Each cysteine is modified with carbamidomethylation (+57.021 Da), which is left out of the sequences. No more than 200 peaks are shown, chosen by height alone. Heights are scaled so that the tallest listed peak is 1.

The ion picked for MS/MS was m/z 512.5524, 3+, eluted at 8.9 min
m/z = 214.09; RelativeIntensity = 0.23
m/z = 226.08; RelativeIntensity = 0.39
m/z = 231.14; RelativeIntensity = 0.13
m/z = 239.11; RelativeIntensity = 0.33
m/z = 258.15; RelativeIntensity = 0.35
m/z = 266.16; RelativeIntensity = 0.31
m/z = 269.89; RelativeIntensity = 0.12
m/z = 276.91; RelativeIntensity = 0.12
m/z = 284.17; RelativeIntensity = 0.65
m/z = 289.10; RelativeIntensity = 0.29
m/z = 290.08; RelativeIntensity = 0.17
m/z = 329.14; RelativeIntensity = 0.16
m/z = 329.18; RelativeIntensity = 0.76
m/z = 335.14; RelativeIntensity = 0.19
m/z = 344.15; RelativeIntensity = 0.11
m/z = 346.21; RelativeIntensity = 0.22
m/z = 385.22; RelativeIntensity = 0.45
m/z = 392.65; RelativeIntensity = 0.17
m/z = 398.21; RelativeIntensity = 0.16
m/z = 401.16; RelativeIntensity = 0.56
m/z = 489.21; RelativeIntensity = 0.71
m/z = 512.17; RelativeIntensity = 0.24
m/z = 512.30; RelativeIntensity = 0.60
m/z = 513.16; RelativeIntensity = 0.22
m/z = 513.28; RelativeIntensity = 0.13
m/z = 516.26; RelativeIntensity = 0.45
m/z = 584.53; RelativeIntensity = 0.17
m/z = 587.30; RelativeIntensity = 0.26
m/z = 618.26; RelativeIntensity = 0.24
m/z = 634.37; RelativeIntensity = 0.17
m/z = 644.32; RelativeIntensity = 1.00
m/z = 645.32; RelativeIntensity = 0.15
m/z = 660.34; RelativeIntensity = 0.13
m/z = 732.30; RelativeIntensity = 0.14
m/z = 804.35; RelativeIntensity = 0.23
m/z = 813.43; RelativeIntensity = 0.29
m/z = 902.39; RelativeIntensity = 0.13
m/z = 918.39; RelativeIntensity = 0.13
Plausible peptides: {"K(+72.02)GACENCGAMTHK": 0.90}
Modified residues: lactylation on K1 | Molecular formula: C59H98N20O22S3 | Calculated monoisotopic mass: 1534.6327 Da | Precursor mass error: +1.8 ppm | Explained intensity: 59% | Protein match: Pre-mRNA-splicing factor SLU7 (SLU7, O95391) | Species: Homo sapiens | Neutral mass: 1534.635 Da
Marked peaks: {"239.11": "int TH", "258.15": "b2", "266.16": "y2-H2O", "284.17": "y2", "289.10": "int GAC", "290.08": "int CE", "329.18": "b3", "385.22": "y3", "489.21": "b4", "516.26": "y4", "587.30": "y5", "618.26": "b5", "644.32": "y6", "645.32": "y6 isotope", "732.30": "b6", "804.35": "y7", "918.39": "y8"}

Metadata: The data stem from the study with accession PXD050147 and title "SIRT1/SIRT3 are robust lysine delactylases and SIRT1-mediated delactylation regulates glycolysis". Sample source (organism): Homo sapiens. The study asks whether the sirtuins SIRT1 and SIRT3 remove lysine lactylation (Kla) and which proteins they target. Proteins from wild-type, SIRT1 knockout and SIRT3 knockout HepG2 cells were digested, and lactylated or acetylated peptides were enriched with pan-specific antibodies and quantified. Sample conditions: strain: HepG2; material: cells; health: hepatoblastoma; genotype: SIRT1 knockout; extract: lysine lactylation peptide enrichment (pan anti-Kla). The digest was prepared with trypsin. Instrument = Q Exactive HF; fragmentation = HCD.